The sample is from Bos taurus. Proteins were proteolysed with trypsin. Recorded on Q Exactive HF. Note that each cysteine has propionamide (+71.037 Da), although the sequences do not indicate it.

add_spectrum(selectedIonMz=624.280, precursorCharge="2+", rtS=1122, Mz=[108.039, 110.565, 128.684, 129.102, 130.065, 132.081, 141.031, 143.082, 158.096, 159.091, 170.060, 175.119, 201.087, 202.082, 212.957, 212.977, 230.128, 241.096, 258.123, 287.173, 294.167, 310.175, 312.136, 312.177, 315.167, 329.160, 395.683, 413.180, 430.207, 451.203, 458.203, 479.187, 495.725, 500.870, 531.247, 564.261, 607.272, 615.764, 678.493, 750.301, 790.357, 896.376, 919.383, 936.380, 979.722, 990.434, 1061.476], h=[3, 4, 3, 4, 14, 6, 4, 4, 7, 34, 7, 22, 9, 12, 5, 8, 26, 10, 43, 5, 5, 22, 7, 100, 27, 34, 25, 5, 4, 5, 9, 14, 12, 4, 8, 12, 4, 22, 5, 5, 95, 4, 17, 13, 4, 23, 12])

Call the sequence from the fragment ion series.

The precursor at m/z 624.280 with charge 2+ has a neutral mass of 1246.545 Da.

Start at 19.018 (water plus a proton) and follow the y series from the C-terminus:
y1 175.119: +156.101 = R
y2 312.177: +137.058 = H
y4 564.261: +252.084 = a gap consistent with D + H
y6 790.357: +226.096 = a gap consistent with E + P
y8 990.434: +200.077 = a gap consistent with A + E
y9 1061.476: +71.042 = A
Remaining mass between the last y ion and MH+: 186.08 = W

b ladder as read from the N-terminus, with a proton (1.007) as the base:
b2 258.123: +257.116 = a gap consistent with A + W, or E + Q
b3 329.160: +71.037 = A
b4 458.203: +129.043 = E
b(n) 936.380: +478.177 = an unassigned stretch
The gap from the last b ion to the whole peptide (MH+, less water) is 293.16, which corresponds to a gap consistent with H + R

So far the sequence reads WAAE[226.096][252.084]HR, with masses in place of the unread parts.

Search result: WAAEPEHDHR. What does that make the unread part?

The gap of 226.096 is PE, calculated 226.095.
The gap of 252.084 is HD, calculated 252.086.
Total: 1246.548 Da calculated, 1246.545 Da from the precursor.

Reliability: confident, 99%
Peak labels: int AA 143.08; imm. W 159.09; y1+ 175.12; int AE 201.09; a2+ 230.13; b2+ 258.12; y2-H2O+ 294.17; y2+ 312.18; b3+ 329.16; y6++ 395.68; a4+ 430.21; y7-H2O++ 451.20; b4+ 458.20; int PEHD 479.19; y8++ 495.73; y9++ 531.25; y4+ 564.26; parent-NH3++ 615.76; y6+ 790.36; b8+ 936.38; y8+ 990.43; y9+ 1061.48